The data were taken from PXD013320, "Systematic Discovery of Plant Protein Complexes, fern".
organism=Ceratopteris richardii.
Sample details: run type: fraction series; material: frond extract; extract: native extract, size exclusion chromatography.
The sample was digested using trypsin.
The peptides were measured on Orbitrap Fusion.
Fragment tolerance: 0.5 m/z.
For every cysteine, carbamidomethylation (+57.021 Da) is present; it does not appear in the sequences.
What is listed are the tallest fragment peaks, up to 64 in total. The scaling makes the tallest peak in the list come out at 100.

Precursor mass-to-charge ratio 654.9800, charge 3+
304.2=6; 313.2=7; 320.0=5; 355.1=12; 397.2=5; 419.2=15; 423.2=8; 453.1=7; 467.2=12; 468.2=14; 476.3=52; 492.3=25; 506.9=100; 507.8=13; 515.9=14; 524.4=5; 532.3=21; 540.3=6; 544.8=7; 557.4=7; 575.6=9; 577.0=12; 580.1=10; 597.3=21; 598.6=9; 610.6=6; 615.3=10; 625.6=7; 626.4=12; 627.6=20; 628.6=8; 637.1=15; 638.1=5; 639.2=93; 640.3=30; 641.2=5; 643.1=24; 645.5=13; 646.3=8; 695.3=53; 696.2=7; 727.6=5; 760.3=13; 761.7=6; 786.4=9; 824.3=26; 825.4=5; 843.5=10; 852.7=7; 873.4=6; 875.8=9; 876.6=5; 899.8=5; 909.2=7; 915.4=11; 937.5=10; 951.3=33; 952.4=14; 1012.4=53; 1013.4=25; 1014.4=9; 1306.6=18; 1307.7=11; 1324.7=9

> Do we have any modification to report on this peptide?
Yes, the peptide is modified: oxidation on M6.

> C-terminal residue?
Lysine, i.e. K.

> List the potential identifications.
HGPSLM[Oxidation]PGGTPEAYEYIK
Probability correct: 0.99
Alternatives: nothing close

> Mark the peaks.
506.9 (y8++), 639.2 (b6), 1012.4 (y8), 476.3 (b10++), 951.3 (b10), 640.3 (b6 isotope), 492.3 (b5), 1013.4 (y8 isotope), 515.9 (b11-H2O++), 952.4 (b10 isotope), 467.2 (b10-H2O++), 577.0 (y10-H2O++), 915.4 (y7), 843.5 (b16-H2O++), 1324.7 (y12), 786.4 (y6), 423.2 (y3), 557.4 (y9++), 852.7 (b16++), 909.2 (b17++), 899.8 (b17-H2O++), 397.2 (b8++), 320.0 (b6++)

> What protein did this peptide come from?
6-phosphogluconate dehydrogenase, decarboxylating (KP509_32G075900, A0A8T2QV89), residues 142 to 159.

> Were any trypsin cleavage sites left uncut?
Zero missed sites.